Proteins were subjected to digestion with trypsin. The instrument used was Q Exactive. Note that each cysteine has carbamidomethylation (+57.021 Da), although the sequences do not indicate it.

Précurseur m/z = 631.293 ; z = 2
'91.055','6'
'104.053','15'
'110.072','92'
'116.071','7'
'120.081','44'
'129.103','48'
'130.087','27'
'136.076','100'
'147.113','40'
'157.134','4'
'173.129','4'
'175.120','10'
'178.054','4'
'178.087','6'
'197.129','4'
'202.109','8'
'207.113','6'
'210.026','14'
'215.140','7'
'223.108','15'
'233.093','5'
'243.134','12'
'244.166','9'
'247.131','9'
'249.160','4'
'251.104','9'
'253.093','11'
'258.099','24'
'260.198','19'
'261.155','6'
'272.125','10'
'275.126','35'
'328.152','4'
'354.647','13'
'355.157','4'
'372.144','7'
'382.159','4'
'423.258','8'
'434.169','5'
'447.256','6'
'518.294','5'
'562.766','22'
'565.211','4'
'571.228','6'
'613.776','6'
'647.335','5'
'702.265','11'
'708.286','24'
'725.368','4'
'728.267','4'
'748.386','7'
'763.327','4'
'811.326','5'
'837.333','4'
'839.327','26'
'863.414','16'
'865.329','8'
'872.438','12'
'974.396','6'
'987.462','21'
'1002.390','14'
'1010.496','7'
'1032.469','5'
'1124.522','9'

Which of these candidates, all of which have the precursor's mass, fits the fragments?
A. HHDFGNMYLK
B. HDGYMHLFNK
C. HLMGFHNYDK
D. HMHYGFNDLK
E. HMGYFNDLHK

A, which is HHDFGNMYLK.

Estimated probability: 99%
Fragment matches:
  104.053 immonium M
  110.072 immonium H
  120.081 immonium F
  129.103 y1-H2O
  130.087 y1-NH3
  136.076 immonium Y
  147.113 y1
  247.131 a2
  253.093 internal HD
  260.198 y2
  275.126 b2
  354.647 b6++
  372.144 b3-H2O
  423.258 y3
  434.169 internal DFGN
  562.766 y9++
  708.286 b6
  725.368 y6
  839.327 b7
  872.438 y7
  974.396 a8
  987.462 y8
  1002.390 b8
  1124.522 y9
Probably co-isolated: YSFDTEASVNK, 2+, precursor 630.79. Ions: b2 251.104, y2 261.155, y4 447.256, y5 518.294, y6 647.335, y7 748.386, y8 863.414